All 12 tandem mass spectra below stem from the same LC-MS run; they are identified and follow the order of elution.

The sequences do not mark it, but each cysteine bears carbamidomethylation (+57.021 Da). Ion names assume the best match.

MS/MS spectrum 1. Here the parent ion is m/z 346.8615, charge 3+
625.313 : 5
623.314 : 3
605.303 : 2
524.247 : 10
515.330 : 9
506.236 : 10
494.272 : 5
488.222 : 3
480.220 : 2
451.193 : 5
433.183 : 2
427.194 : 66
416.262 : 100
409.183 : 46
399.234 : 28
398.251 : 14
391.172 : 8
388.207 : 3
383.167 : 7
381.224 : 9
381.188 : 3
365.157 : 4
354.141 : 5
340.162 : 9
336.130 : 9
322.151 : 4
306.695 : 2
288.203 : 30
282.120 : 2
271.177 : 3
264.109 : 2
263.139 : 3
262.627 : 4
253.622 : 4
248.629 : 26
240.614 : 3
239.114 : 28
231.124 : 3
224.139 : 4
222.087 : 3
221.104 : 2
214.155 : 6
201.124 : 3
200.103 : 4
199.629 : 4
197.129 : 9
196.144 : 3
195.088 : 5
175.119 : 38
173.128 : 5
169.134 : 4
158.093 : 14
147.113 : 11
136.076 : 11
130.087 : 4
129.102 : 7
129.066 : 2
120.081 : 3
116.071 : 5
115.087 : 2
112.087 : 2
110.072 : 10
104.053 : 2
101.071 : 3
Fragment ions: 101.071 Imm-Q, 110.072 Imm-H, 112.087 Imm-R-17, 158.093 y1-17, 169.134 internal PV-28, 175.119 y1, 197.129 internal PV, 221.104 b2-18, 239.114 b2, 253.622 b5-18(2+), 262.627 b5(2+), 271.177 y2-17, 288.203 y2, 306.695 y5(2+), 322.151 b3-18, 340.162 b3, 398.251 y3-18, 399.234 y3-17, 409.183 b4-18, 416.262 y3, 427.194 b4, 506.236 b5-18, 515.330 y4, 524.247 b5, 605.303 b6-18, 623.314 b6
Proposed sequence: THTSPVQIR
Match probability: 99%
Mods: none; Mass error: +0.8 ppm; Bond coverage: 7 of 8

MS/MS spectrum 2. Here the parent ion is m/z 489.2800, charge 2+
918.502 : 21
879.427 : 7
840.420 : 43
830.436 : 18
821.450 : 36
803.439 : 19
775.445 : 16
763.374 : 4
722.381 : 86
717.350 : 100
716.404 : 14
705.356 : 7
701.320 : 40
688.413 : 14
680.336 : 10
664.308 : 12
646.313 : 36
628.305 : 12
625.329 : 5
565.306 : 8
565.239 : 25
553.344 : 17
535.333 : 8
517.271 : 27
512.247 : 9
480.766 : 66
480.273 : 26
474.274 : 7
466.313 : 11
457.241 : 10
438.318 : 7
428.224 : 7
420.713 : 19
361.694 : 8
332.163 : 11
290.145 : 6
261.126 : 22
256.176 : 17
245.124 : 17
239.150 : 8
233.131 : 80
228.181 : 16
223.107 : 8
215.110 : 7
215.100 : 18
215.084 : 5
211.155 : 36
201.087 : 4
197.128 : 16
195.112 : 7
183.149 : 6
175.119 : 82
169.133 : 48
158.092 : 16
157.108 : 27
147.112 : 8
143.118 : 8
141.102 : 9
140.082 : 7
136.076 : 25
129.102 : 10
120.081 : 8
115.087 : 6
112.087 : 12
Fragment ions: 112.087 Imm-R-17, 136.076 Imm-Y, 157.108 y1-18, 158.092 y1-17, 175.119 y1, 228.181 a2, 239.150 b2-17, 245.124 y2-17, 256.176 b2, 361.694 y6(2+), 438.318 a4, 466.313 b4, 480.273 prec-18(2+), 480.766 prec-17(2+), 512.247 y4, 535.333 b5-18, 553.344 b5, 625.329 y5, 688.413 a6, 705.356 y6-17, 716.404 b6, 722.381 y6, 775.445 a7, 803.439 b7, 821.450 y7
Proposed sequence: RVPISYSR
Match probability: 99%
Mods: none; Mass error: +0.0 ppm; Bond coverage: 7 of 7

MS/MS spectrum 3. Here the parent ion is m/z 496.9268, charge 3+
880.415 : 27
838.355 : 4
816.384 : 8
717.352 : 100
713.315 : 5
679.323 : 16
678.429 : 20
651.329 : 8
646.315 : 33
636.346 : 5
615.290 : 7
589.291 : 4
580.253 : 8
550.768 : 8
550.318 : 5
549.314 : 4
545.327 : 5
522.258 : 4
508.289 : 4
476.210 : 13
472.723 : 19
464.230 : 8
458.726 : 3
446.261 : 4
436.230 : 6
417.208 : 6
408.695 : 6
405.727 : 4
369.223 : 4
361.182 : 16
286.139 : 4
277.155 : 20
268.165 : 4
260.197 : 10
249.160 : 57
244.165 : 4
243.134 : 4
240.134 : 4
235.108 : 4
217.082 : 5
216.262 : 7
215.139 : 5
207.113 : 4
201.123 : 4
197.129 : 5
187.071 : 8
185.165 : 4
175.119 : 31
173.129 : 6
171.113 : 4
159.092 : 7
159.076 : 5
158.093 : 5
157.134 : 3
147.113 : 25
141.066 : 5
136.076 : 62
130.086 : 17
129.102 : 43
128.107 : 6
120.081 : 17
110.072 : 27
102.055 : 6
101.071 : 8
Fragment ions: 101.071 Imm-Q, 102.055 Imm-E, 110.072 Imm-H, 129.102 y1-18, 130.086 y1-17, 136.076 Imm-Y, 147.113 y1, 260.197 y2, 286.139 internal VGE, 405.727 y7(2+), 408.695 b6(2+), 446.261 y4, 472.723 b7(2+), 522.258 b8(2+), 545.327 y5, 550.768 b9(2+), 580.253 b4, 615.290 b10(2+), 651.329 a5, 679.323 b5, 816.384 b6
Proposed sequence: RMEYVHQVGELK
Match probability: 99%
Mods: none; Mass error: +2.1 ppm; Bond coverage: 8 of 11
Probably co-isolated: IYAGIDADR (2+), giving 175.119 y1, 277.155 b2, 361.182 y3, 476.210 y4, 589.291 y5, 646.315 y6, 717.352 y7, 880.415 y8

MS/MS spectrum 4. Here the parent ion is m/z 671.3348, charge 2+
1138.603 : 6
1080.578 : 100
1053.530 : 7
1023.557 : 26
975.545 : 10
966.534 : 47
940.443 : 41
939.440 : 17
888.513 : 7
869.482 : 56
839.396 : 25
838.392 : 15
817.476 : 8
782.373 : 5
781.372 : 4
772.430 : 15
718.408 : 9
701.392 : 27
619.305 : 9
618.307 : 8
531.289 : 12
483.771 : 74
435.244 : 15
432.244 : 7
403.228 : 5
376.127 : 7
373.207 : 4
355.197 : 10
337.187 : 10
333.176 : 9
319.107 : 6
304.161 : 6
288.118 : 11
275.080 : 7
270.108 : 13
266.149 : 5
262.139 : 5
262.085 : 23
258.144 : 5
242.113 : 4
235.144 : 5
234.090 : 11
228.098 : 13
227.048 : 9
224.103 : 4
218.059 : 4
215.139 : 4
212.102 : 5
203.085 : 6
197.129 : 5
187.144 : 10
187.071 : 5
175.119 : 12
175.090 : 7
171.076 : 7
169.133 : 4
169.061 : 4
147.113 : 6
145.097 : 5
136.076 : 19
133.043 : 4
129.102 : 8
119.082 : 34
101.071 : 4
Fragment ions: 101.071 Imm-Q, 133.043 Imm-C(cam), 175.119 y1, 212.102 internal GGP, 218.059 internal CG, 234.090 a2, 262.085 b2, 266.149 internal PPA, 275.080 internal CGG, 304.161 y2, 319.107 b3, 376.127 b4, 403.228 y3, 435.244 y8(2+), 483.771 y9(2+), 531.289 y4, 701.392 y6, 772.430 y7, 869.482 y8, 939.440 b10, 966.534 y9, 1023.557 y10, 1080.578 y11
Proposed sequence: TCGGPPAGIQVER
Match probability: 99%
Mods: only the fixed ones; Mass error: +3.2 ppm; Bond coverage: 10 of 12

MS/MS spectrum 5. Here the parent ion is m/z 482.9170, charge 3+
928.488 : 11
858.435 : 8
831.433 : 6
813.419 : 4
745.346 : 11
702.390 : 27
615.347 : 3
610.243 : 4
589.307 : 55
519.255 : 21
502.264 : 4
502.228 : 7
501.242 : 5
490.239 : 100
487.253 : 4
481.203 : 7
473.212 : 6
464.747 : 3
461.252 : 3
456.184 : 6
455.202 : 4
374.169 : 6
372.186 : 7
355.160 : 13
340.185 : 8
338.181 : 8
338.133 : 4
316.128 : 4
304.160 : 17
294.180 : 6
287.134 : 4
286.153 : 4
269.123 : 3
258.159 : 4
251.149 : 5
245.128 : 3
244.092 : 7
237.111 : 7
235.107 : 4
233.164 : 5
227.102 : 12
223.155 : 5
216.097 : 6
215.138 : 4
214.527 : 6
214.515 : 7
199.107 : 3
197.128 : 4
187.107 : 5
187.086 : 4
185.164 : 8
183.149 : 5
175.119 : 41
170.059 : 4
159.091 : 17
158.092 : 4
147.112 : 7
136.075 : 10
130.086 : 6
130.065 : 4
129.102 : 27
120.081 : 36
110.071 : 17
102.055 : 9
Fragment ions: 102.055 Imm-E, 120.081 Imm-F, 158.092 y1-17, 159.091 Imm-W, 175.119 y1, 199.107 internal PE-28, 216.097 a2, 227.102 internal PE, 237.111 y3-17(2+), 244.092 b2, 245.128 internal FP, 286.153 y2-18, 287.134 y2-17, 304.160 y2, 316.128 internal WE, 340.185 internal PEL, 355.160 b3-17, 372.186 b3, 374.169 internal FPE, 464.747 y7(2+), 473.212 y3-17, 487.253 internal FPEL, 490.239 y3, 501.242 b4-18, 502.228 b4-17, 502.264 internal EKFP, 519.255 b4, 589.307 y4, 702.390 y5, 745.346 b6, 813.419 y6-18, 831.433 y6, 858.435 b7, 928.488 y7
Proposed sequence: NEKFPELVWER
Match probability: 99%
Mods: none; Mass error: -0.8 ppm; Bond coverage: 9 of 10

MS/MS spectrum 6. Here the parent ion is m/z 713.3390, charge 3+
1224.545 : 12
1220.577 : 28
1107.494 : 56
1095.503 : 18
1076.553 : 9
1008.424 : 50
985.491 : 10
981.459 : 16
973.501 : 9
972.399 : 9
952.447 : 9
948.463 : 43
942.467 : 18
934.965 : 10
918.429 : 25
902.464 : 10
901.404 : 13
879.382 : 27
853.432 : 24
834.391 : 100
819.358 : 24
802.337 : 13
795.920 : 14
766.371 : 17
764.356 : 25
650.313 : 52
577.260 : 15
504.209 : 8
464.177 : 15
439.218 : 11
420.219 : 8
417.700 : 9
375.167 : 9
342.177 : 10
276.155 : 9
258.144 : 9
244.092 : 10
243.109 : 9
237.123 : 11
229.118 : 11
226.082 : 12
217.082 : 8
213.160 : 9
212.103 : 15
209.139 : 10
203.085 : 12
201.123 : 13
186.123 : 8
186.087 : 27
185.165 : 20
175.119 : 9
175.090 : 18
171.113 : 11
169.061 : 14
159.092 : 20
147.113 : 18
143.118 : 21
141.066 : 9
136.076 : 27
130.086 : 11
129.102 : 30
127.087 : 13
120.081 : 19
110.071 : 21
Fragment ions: 129.102 y1-18, 130.086 y1-17, 136.076 Imm-Y, 147.113 y1, 169.061 b2-17, 185.165 internal VL-28, 186.087 b2, 201.123 internal DI-28, 212.103 internal NP, 213.160 internal VL, 229.118 internal DI, 243.109 internal QN, 258.144 y2-18, 276.155 y2, 342.177 internal QNV, 375.167 internal PNY, 439.218 y3, 464.177 b4, 504.209 internal PNYE, 577.260 b5, 650.313 y5, 764.356 y6, 802.337 b7-17, 819.358 b7, 879.382 y7, 901.404 b8-17, 918.429 b8, 1008.424 y8, 1107.494 y9, 1220.577 y10
Proposed sequence: ANYDIQNVLVEDNPNYEK
Match probability: 99%
Mods: none; Mass error: -0.6 ppm; Bond coverage: 13 of 17

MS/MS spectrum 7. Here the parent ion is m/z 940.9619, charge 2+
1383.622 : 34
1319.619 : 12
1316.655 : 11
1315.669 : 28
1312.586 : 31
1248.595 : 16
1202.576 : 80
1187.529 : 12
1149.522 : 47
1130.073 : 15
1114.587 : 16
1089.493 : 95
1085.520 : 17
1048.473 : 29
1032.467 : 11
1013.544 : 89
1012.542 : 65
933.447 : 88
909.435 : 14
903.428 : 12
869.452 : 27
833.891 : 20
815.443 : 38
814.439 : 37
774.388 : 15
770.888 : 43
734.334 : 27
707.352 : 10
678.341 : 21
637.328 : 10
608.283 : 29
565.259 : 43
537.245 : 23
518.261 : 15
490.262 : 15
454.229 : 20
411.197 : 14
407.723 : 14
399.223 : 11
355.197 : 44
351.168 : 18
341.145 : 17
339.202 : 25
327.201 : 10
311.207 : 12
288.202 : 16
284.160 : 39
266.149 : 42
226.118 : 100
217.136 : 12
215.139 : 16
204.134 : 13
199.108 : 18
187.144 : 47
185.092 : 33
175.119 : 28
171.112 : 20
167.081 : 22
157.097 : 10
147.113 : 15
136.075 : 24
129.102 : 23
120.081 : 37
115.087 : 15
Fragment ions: 129.102 y1-18, 136.075 Imm-Y, 147.113 y1, 187.144 a2, 204.134 y2, 215.139 b2, 266.149 internal PSV-18, 284.160 internal PSV, 351.168 y3, 355.197 internal PSVA, 399.223 b4, 518.261 internal PSVAY, 537.245 y4, 608.283 y5, 707.352 y6, 833.891 y15(2+), 869.452 y8-64, 933.447 y8, 1048.473 y9, 1085.520 y10-64, 1149.522 y10, 1312.586 y11, 1319.619 y12-64, 1383.622 y12
Proposed sequence: TIPSVAYTDPEVAWM(+15.99)GK
Match probability: 99%
Mods: oxidation on M15; Mass error: +3.5 ppm; Bond coverage: 13 of 16

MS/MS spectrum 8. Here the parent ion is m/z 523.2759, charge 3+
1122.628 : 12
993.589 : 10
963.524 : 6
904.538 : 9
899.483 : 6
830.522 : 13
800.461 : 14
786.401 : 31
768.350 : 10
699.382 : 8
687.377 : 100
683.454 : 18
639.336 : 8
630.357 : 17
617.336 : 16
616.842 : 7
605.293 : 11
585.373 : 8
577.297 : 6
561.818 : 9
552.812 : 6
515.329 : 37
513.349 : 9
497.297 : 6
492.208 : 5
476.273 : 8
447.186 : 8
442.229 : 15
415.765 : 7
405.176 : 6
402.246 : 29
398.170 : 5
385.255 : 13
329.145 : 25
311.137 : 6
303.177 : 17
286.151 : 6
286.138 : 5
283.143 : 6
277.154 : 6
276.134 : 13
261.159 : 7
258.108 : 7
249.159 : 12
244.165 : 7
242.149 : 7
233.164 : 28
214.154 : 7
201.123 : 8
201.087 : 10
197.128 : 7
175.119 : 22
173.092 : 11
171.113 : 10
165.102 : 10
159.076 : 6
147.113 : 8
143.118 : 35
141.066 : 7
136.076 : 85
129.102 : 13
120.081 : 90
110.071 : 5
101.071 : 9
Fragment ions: 101.071 Imm-Q, 136.076 Imm-Y, 173.092 a2, 175.119 y1, 201.087 b2, 214.154 internal QI-28, 242.149 internal QI, 249.159 internal IY-28, 258.108 internal EQ, 277.154 internal IY, 286.138 internal IGD, 286.151 y2-17, 303.177 y2, 311.137 b3-18, 329.145 b3, 402.246 y3, 442.229 b4, 515.329 y4, 577.297 a5, 605.293 b5, 630.357 y5, 687.377 y6, 768.350 b6, 800.461 y7, 963.524 y8
Proposed sequence: AEQIYYIGDLVQR
Match probability: 99%
Mods: none; Mass error: +1.1 ppm; Bond coverage: 11 of 12
Probably co-isolated: AVFQEYFGIKPLR (3+), giving 171.113 b2, 385.255 y3, 513.349 y4, 683.454 y6, 830.522 y7, 993.589 y8, 1122.628 y9

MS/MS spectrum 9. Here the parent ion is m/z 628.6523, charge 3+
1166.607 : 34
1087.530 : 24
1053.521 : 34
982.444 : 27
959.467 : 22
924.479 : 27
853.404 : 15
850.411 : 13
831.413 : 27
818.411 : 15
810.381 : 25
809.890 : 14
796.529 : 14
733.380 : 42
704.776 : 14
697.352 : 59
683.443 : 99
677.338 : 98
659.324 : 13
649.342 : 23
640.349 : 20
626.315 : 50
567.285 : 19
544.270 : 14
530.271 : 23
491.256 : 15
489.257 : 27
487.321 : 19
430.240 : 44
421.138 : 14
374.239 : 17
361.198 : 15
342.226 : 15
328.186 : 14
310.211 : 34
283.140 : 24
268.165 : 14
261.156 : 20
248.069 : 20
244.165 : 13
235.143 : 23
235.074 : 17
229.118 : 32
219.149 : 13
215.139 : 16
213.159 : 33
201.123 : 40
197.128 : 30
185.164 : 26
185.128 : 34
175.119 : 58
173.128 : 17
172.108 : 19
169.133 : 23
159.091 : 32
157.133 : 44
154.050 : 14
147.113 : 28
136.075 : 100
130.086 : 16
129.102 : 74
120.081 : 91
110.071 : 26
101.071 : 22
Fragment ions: 101.071 Imm-Q, 110.071 Imm-H, 157.133 a2, 159.091 Imm-W, 175.119 y1, 185.128 b2, 244.165 a3, 361.198 y2, 421.138 internal SM(+15.99)GE, 489.257 y3, 626.315 y4, 640.349 y10(2+), 697.352 y5, 733.380 y12(2+), 818.411 y14-64(2+), 850.411 y14(2+), 924.479 y7, 1053.521 y8, 1166.607 y9
Proposed sequence: LASM(+15.99)GEILENIAHQWR
Match probability: 99%
Mods: oxidation on M4; Mass error: -0.5 ppm; Bond coverage: 11 of 15

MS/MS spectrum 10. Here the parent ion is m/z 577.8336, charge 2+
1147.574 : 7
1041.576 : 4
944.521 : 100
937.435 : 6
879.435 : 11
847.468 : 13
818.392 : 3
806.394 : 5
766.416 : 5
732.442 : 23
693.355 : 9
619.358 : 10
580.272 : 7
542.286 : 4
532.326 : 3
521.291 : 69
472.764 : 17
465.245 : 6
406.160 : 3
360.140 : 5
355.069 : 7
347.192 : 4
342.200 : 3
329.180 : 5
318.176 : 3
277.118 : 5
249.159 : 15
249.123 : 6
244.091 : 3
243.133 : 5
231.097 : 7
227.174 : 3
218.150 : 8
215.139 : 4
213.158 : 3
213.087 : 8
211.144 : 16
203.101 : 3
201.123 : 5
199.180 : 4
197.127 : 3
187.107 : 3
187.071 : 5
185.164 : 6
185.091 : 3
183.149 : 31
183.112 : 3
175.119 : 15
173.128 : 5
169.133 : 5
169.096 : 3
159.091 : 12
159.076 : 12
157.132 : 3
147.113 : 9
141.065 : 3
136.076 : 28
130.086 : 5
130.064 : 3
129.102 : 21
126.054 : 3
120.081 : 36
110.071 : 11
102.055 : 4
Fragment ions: 173.128 internal LS-28, 175.119 y1, 183.112 internal LS-18, 183.149 a2, 185.091 internal PD-28, 199.180 internal II-28, 201.123 internal LS, 211.144 b2, 213.087 internal PD, 227.174 internal II, 472.764 y8(2+), 521.291 y9(2+), 532.326 y4, 619.358 y5, 732.442 y6, 847.468 y7, 944.521 y8, 1041.576 y9
Proposed sequence: LPPDLSMIIR
Match probability: 99%
Mods: none; Mass error: -0.2 ppm; Bond coverage: 7 of 9

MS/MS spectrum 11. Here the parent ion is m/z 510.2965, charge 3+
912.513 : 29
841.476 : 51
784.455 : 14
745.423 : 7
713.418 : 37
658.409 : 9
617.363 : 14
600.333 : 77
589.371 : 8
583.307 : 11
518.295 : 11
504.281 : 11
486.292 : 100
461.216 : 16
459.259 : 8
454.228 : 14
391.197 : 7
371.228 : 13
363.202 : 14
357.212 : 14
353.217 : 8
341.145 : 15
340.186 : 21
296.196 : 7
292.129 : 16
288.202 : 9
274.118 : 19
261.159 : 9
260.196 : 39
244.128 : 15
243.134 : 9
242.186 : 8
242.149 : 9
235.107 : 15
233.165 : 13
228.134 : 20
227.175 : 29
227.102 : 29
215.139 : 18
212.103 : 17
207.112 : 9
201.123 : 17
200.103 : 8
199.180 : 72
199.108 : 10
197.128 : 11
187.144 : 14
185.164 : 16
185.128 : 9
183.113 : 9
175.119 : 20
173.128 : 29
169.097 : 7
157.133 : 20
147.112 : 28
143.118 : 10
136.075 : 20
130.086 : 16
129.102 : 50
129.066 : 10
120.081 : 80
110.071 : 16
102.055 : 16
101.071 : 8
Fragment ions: 101.071 internal AG-28, 102.055 Imm-E, 120.081 Imm-F, 129.066 internal AG, 129.102 y1-18, 130.086 y1-17, 147.112 y1, 157.133 internal AI-28, 185.128 internal AI, 199.108 internal PE-28, 199.180 a2, 200.103 internal AGA, 207.112 internal FS-28, 212.103 internal NP, 215.139 internal EL-28, 227.102 internal PE, 227.175 b2, 228.134 internal IN, 233.165 internal LF-28, 235.107 internal FS, 242.149 internal GAI, 242.186 y2-18, 243.134 internal EL, 244.128 internal SGV, 260.196 y2, 261.159 internal LF, 274.118 internal FSG-18, 292.129 internal FSG, 340.186 internal PEL, 341.145 internal NPE, 357.212 y6(2+), 371.228 y3-18, 391.197 internal FSGV, 454.228 internal INPE, 486.292 y4, 518.295 b5, 583.307 y5-17, 589.371 a6, 600.333 y5, 617.363 b6, 713.418 y6, 745.423 b8, 784.455 y7, 841.476 y8, 912.513 y9
Proposed sequence: LLFSGVAGAINPELK
Match probability: 99%
Mods: none; Mass error: +1.0 ppm; Bond coverage: 10 of 14

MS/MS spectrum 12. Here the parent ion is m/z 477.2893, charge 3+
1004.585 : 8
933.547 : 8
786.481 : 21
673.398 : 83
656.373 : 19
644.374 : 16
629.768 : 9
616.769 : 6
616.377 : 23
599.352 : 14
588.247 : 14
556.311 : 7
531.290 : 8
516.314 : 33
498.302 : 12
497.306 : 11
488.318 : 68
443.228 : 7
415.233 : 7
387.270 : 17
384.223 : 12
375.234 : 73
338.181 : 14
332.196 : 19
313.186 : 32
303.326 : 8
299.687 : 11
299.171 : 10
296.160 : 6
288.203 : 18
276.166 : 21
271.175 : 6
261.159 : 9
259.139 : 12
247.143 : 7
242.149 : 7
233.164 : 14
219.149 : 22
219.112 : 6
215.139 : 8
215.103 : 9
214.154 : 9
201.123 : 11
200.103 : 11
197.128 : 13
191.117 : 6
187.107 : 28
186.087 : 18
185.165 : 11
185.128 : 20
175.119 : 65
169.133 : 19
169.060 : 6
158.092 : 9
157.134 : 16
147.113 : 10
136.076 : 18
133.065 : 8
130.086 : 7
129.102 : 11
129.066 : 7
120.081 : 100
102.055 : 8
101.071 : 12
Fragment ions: 101.071 Imm-Q, 120.081 Imm-F, 157.134 a2, 158.092 y1-17, 175.119 y1, 185.128 b2, 186.087 internal GQ, 191.117 internal AF-28, 200.103 internal AQ, 201.123 internal VT, 214.154 internal QL-28, 219.112 internal AF, 233.164 internal FL-28, 242.149 internal QL, 259.139 y2-17, 261.159 internal FL, 276.166 y2, 296.160 b3-17, 299.171 internal LGQ, 299.687 y5-18(2+), 313.186 b3, 332.196 internal LAF, 375.234 y3, 384.223 internal AQLA, 488.318 y4, 497.306 b5, 599.352 y5-17, 616.377 y5, 644.374 b6, 656.373 y6-17, 673.398 y6, 786.481 y7, 933.547 y8, 1004.585 y9
Proposed sequence: IAQLAFLGQIVTR
Match probability: 99%
Mods: none; Mass error: +0.5 ppm; Bond coverage: 11 of 12

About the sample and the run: Experimental condition: organism: microbial mat metagenome (Epsilon- and Gammaproteobacteria); material: filamentous microbial biofilm; setting: shallow-water marine gas vent, about 3 m depth; extract: total protein, Laemmli buffer and urea, in-gel trypsin digest; method: label-free nanoLC-MS/MS, C18, Q Exactive HF, data-dependent acquisition. Proteolysis: trypsin.